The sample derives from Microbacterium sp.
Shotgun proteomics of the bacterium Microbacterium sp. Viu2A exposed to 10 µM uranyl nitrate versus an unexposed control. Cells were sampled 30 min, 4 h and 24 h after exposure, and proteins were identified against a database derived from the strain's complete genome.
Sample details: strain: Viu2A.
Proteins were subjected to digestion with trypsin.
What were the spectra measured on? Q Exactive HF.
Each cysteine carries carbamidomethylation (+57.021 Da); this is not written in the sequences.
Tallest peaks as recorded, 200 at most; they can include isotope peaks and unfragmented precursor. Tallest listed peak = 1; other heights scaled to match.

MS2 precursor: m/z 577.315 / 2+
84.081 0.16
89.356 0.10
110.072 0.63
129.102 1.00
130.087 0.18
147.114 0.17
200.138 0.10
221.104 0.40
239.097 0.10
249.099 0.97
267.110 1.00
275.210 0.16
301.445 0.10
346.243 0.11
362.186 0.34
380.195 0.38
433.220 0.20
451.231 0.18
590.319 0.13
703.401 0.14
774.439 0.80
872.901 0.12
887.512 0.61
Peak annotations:
84.081  imm. K-NH3
110.072  imm. H
129.102  y1-H2O
130.087  y1-NH3
147.114  y1
200.138  int AK
249.099  b2-H2O
267.110  b2
275.210  y2
346.243  y3
362.186  b3-H2O
380.195  b3
433.220  b4-H2O
451.231  b4
590.319  y5
703.401  y6
774.439  y7
887.512  y8
Top hit: EHLAIDEAKK (very high)
Modified residues: none
Explained intensity: 90%
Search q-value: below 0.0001
Source protein: 30S ribosomal protein S2 (rpsB, A0ACD4B1K3)